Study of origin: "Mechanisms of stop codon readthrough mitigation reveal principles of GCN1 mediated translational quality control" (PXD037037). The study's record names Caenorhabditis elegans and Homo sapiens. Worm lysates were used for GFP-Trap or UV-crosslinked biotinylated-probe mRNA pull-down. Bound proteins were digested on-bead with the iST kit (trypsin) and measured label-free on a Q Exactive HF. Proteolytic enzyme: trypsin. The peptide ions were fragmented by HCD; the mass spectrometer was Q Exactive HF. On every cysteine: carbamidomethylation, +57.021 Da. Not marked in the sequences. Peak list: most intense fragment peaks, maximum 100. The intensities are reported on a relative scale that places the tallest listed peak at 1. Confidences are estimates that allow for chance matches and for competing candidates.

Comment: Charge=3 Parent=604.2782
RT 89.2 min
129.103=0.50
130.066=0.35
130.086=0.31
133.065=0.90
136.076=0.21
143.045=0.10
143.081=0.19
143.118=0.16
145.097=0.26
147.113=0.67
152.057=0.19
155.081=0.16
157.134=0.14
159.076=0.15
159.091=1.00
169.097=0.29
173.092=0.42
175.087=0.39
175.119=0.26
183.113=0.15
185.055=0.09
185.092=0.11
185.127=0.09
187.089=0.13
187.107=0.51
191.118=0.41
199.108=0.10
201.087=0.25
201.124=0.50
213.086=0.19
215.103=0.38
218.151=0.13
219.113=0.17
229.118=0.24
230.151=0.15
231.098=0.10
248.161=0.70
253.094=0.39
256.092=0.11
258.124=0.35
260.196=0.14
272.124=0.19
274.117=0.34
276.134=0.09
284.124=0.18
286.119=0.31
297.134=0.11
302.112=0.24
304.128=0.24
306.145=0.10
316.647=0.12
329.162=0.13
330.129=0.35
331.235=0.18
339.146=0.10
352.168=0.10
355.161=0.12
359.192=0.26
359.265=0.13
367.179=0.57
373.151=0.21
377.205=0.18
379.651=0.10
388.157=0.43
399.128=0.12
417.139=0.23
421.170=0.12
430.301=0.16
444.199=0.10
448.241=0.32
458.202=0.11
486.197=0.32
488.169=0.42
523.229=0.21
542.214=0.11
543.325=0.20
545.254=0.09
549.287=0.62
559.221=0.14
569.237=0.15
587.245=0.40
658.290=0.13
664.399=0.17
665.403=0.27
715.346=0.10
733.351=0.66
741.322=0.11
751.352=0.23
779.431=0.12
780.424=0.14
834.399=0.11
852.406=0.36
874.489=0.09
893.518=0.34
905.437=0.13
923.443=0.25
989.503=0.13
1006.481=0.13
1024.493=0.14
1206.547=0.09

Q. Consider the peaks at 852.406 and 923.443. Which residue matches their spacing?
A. Difference 71.037, in line with alanine (A) (residue mass 71.037).

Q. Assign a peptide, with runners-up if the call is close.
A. VDDWAAETATW[Oxidation]TAETK
Confidence: fairly confident, 90%

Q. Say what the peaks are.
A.
159.091 W immonium
248.161 y2
147.113 y1
733.351 y6-H2O
549.287 y5
367.179 y6-H2O++
187.107 a2
129.103 y1-H2O
587.245 b5
215.103 b2
852.406 y7
330.129 b3
448.241 y4
130.086 y1-NH3
359.192 y3-H2O
923.443 y8
417.139 internal DDW
751.352 y6
373.151 internal DWA
272.124 internal AAE
377.205 y3
569.237 b5-H2O
230.151 y2-H2O
1024.493 y9
1006.481 y9-H2O
905.437 y8-H2O
658.290 b6
329.162 internal WAA
458.202 internal WAAE
834.399 y7-H2O
1206.547 y11-H2O

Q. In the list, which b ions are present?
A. b2, b3, b5 and b6.

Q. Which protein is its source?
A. Small ribosomal subunit protein uS2 (rps-0, P46769, Caenorhabditis elegans), residues 247 to 262.

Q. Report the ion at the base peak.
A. Peak m/z 159.091 -> W immonium: the immonium ion of tryptophan.

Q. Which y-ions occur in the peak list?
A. y1, y2, y3, y4, y5, y6, y7, y8 and y9.